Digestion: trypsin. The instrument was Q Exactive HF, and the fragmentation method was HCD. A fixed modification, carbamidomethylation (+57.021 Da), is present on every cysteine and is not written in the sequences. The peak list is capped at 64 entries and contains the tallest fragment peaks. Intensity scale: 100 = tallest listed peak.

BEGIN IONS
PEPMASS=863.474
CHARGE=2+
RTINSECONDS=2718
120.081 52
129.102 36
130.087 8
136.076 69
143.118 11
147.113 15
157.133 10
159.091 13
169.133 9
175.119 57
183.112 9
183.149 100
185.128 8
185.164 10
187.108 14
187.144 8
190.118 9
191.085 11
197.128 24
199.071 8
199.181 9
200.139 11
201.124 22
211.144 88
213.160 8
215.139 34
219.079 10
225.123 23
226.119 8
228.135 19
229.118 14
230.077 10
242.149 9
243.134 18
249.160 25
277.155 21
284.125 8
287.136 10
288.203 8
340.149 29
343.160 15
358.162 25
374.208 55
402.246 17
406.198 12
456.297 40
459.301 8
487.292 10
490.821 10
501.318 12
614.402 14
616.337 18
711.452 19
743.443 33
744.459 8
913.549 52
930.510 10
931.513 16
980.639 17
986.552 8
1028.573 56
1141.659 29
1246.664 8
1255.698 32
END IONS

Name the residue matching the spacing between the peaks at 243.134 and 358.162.
A difference of 115.028 is observed; it matches aspartate (D), residue mass 115.027.

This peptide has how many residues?
15 residues.

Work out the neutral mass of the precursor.
1724.933 Da, obtained as 2 × (m/z − 1.00728).

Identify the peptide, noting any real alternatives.
1) ELDLNLDGIEIVNLR (0.99)

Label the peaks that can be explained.
mz,ion
175.119,y1
215.139,a2
225.123,b2-H2O
243.134,b2
288.203,y2
340.149,b3-H2O
343.160,internal DLN
358.162,b3
402.246,y3
501.318,y4
614.402,y5
743.443,y6
913.549,y8
1028.573,y9
1141.659,y10
1255.698,y11

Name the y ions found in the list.
y1, y2, y3, y4, y5, y6, y8, y9, y10 and y11.

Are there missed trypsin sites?
No site was missed.